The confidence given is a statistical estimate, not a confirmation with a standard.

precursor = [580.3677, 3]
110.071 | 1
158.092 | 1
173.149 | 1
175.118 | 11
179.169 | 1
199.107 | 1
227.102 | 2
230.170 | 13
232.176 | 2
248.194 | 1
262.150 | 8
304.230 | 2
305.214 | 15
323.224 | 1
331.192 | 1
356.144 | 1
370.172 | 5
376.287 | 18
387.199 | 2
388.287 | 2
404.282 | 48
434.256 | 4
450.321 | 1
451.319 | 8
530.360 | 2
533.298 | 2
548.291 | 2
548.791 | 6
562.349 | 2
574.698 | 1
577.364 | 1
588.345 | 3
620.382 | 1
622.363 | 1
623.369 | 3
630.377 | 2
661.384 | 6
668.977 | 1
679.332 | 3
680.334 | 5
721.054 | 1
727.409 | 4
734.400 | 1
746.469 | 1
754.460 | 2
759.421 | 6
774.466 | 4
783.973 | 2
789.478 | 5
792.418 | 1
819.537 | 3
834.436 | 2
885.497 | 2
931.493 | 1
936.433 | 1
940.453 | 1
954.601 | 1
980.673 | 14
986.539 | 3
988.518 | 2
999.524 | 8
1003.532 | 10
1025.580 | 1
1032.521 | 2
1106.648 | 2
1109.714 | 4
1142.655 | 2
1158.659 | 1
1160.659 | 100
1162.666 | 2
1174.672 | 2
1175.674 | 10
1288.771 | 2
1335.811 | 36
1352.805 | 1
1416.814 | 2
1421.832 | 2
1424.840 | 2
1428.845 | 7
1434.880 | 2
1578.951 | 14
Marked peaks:
305.21  cleaved tag
356.14  int(PEE)
376.29  a1
404.28  b1
451.32  y1
630.38  b3
759.42  b4
885.50  int(PEEPK[+304.2071])
980.67  y3
1109.71  y4
1288.77  b6
1335.81  y6
Rank 1: [+304.2071]-VPEEPK[+304.2071]K[+304.2071] (0.70)
Measured neutral mass: 1738.081 Da

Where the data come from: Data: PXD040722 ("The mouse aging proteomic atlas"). Taxonomy: Mus musculus. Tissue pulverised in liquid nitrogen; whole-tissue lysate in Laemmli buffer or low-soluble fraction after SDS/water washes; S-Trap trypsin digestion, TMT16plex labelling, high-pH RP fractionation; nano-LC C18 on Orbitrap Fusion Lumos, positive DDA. The protein sample was treated with trypsin for digestion. Acquisition was done on Orbitrap Fusion Lumos.